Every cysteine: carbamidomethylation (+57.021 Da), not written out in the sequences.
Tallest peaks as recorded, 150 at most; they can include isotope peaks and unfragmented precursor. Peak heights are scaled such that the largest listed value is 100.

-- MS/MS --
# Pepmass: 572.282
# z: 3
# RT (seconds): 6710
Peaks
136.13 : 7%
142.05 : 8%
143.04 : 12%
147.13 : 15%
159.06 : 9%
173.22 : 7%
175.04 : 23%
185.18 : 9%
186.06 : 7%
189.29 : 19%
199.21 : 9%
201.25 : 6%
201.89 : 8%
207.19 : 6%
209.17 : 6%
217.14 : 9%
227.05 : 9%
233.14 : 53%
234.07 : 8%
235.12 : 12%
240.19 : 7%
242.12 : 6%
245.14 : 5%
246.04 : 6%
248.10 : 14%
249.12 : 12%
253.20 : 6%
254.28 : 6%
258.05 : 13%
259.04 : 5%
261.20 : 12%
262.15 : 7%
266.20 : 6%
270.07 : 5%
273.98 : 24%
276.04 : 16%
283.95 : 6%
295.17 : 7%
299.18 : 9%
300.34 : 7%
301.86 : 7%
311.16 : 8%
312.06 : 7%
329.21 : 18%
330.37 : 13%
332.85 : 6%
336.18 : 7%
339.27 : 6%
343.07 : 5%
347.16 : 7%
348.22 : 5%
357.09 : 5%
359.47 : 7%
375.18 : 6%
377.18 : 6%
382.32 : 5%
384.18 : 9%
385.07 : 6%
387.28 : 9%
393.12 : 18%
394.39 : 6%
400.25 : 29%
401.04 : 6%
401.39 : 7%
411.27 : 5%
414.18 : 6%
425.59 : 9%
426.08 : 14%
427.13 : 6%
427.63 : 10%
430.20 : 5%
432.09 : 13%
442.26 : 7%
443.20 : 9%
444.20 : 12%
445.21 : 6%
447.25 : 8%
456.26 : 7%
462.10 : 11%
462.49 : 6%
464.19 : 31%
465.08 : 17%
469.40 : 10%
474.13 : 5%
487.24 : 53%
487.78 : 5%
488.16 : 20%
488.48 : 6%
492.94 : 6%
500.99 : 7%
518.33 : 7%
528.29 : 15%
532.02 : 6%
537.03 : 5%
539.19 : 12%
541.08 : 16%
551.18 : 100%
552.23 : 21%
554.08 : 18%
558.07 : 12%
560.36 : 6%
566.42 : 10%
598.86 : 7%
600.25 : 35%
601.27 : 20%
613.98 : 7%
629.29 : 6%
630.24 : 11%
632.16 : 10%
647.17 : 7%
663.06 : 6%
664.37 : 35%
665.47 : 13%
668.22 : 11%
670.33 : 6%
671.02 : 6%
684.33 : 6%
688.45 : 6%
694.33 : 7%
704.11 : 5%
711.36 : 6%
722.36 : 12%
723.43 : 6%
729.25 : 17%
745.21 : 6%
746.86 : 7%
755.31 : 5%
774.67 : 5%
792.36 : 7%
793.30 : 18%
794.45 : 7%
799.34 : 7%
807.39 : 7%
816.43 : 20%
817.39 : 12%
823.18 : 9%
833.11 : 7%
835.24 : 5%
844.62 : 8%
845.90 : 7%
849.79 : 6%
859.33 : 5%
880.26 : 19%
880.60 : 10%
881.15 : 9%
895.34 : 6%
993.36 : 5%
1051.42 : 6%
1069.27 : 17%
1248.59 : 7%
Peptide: LFSTSADLSELSAM(ox)AR, confident
Modified residues: oxidation on M14
Calculated mass: 1713.8244 Da
Matched intensity: 26%
Backbone bonds with an ion: 11 of 15
Residues the ladder does not order: L1-F2, T4-D7
Interpreted peaks: 175.04 y1; 233.14 a2; 246.04 y2; 261.20 b2; 276.04 y5^2+; 393.12 y3; 464.19 y4; 551.18 y5; 552.23 y5 isotope; 566.42 prec-H2O^3+; 664.37 y6; 665.47 y6 isotope; 684.33 y13^2+; 722.36 b7; 723.43 b7 isotope; 793.30 y7; 794.45 y7 isotope; 880.26 y8; 993.36 y9; 1051.42 b10

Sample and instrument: Sample species: Mus musculus. The proteins were cleaved with trypsin. Fragments were measured at unit resolution, so match them within 0.5 m/z.